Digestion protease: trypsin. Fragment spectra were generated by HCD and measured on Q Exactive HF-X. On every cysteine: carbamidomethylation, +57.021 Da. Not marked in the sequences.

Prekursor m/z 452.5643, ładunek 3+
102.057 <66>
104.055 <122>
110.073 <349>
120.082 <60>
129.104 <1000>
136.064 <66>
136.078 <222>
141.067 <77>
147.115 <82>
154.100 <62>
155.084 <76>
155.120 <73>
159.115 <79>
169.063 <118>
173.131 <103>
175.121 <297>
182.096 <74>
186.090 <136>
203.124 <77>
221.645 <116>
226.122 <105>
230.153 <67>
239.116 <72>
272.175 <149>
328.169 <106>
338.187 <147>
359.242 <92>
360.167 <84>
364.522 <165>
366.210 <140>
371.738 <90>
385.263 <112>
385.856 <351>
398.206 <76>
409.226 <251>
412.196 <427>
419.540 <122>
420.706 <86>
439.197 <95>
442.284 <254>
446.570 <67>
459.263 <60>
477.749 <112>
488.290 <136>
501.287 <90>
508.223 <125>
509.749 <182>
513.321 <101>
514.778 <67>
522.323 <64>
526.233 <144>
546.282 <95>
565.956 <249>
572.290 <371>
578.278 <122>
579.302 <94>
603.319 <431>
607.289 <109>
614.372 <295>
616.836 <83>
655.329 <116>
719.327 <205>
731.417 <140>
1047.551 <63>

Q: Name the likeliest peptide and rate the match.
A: VTHGYM(ox)EHLPR - high, 99%

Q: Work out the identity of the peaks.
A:
102.057	Imm-E
104.055	Imm-M
110.073	Imm-H
136.078	Imm-Y
173.131	a(2)
175.121	y(1)
272.175	y(2)
338.187	b(3)
385.263	y(3)
385.856	y(9)^3
419.540	y(10)^3
477.749	y(8)-CH4SO^2
509.749	y(8)^2
522.323	y(4)
546.282	y(9)-CH4SO^2
578.278	y(9)^2